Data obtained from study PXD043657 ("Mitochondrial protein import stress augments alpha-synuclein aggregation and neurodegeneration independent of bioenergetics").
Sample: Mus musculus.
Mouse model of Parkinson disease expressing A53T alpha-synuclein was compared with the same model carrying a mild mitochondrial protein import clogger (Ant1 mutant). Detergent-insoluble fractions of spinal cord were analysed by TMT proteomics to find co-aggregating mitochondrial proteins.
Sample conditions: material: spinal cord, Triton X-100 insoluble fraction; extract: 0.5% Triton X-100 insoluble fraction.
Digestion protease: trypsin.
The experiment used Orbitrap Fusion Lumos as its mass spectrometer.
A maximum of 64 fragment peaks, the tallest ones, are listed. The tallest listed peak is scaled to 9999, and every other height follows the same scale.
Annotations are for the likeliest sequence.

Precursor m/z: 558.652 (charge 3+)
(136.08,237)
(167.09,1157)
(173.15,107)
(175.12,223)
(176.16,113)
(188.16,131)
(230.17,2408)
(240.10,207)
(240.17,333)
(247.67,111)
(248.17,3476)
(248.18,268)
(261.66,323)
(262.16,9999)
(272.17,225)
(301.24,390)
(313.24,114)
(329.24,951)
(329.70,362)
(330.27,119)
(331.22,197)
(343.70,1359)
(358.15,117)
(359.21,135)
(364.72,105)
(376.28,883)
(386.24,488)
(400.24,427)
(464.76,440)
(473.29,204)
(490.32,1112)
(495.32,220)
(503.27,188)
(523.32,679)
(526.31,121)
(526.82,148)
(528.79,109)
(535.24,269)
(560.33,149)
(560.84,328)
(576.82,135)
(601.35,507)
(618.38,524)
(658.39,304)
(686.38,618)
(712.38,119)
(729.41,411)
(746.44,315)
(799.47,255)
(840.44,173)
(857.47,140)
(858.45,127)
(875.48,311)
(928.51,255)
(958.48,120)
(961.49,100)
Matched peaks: 376.28 (y1), 490.32 (y2), 618.38 (y3), 746.44 (y4), 875.48 (y5), 329.24 (b1), 523.32 (b2), 262.16 (b2(2+)), 686.38 (b3), 343.70 (b3(2+)), 799.47 (b4), 400.24 (b4(2+)), 928.51 (b5), 464.76 (b5(2+)), 528.79 (b6(2+)), 473.29 (y2-NH3), 601.35 (y3-NH3), 729.41 (y4-NH3), 857.47 (y5-H2O), 858.45 (y5-NH3), 301.24 (a1), 495.32 (a2), 658.39 (a3), 358.15 (int(H[Carbamidomethyl]Y)), 136.08 (imm Y), 230.17 (tag ion)
Match: [TMT6plex]-VH[Carbamidomethyl]YLEQQNK[TMT6plex]
Reliability: 90%
Competing matches: none in contention
Mods: a TMT 6/10/11-plex tag on the N-terminus, carbamidomethylation on H2 and a TMT 6/10/11-plex tag on K9 | Formula: C69[13C]8H122N18[15N]2O21 | Calculated monoisotopic mass: 1672.9302 Da | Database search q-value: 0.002 | Protein: Neurofilament medium polypeptide (Nefm, P08553) | Protein positions: 117-125 | Neutral mass: 1672.934 Da